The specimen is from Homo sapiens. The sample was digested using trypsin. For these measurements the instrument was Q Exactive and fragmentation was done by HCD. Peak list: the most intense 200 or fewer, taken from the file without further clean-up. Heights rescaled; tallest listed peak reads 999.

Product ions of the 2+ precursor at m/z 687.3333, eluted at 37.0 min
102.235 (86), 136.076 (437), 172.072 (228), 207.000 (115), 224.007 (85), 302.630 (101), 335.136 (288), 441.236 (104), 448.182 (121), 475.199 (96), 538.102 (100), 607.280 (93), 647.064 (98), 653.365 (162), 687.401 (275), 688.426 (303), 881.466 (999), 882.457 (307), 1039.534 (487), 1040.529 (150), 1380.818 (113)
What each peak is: 653.365 = y6, 881.466 = y8 +PM, 441.236 = y8 2+, 1039.534 = y10 +GT, 172.072 = b2 +NG, 335.136 = b3 +Y, 475.199 = b5-H2O, 136.076 = immonium Y, 1040.529 = y10 isotope
Peptide candidates:
- NGYGTPMTSNAVR(+6): high, 85%
PTMs: a heavy SILAC label on R13; Elemental formula: C50[13C]6H90N18O20S; Theoretical neutral mass: 1372.6501 Da; Matched intensity: 62%; Cleavages seen: 4 of 12; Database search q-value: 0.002; Protein's organism: Homo sapiens; Observed mass: 1372.652 Da; Stretches of unproven order: N1-G2, G4-T5, P6-M7, T8-R13